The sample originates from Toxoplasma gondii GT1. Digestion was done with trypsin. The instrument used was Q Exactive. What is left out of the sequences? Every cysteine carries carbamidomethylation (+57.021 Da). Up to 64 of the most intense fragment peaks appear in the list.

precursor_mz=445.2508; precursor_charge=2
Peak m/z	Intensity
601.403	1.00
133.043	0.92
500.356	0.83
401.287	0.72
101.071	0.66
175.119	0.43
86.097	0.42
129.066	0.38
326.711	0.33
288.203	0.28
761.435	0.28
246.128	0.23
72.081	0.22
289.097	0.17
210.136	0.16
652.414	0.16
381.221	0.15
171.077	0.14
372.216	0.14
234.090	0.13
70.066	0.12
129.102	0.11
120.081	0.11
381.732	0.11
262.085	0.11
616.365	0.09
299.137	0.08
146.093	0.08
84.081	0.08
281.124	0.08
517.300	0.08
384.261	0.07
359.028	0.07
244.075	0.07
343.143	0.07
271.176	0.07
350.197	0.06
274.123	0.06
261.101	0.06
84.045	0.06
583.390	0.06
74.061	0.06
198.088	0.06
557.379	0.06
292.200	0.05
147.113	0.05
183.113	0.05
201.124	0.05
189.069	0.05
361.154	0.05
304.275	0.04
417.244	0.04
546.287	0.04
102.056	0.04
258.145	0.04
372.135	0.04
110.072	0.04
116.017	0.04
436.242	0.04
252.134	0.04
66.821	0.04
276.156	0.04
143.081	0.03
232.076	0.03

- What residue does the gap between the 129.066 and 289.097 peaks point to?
  The interval measures 160.031 and matches cysteine (C) with carbamidomethylation, residue mass 160.031.

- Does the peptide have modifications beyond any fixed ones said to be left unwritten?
  No reportable modification.

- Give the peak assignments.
  m/z 175.119: y1
m/z 288.203: y2
m/z 401.287: y3
m/z 500.356: y4
m/z 601.403: y5
m/z 761.435: y6
m/z 381.221: y6(2+)
m/z 129.066: b2
m/z 289.097: b3
m/z 271.176: y2-NH3
m/z 384.261: y3-NH3
m/z 583.390: y5-H2O
m/z 292.200: y5-H2O(2+)
m/z 372.216: y6-H2O(2+)
m/z 372.135: b4-H2O
m/z 101.071: a2
m/z 261.101: a3
m/z 436.242: p-H2O(2+)
m/z 183.113: internal TV-H2O
m/z 201.124: internal TV
m/z 232.076: internal AC
m/z 234.090: internal CT-CO
m/z 244.075: internal CT-H2O
m/z 262.085: internal CT
m/z 343.143: internal CTV-H2O
m/z 361.154: internal CTV
m/z 72.081: imm. V
m/z 74.061: imm. T
m/z 86.097: imm. L/I
m/z 133.043: imm. C(cam)

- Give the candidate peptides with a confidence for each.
  GACTVLLR - very strong

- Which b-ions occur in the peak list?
  b2 and b3.

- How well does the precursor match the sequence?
  Error in ppm: +2.2 (calculated m/z 445.2498).

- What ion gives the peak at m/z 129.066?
  m/z 129.066 is labelled b2, which refers to the first 2 residues (GA), charge 1+.

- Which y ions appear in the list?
  y1, y2, y3, y4, y5 and y6.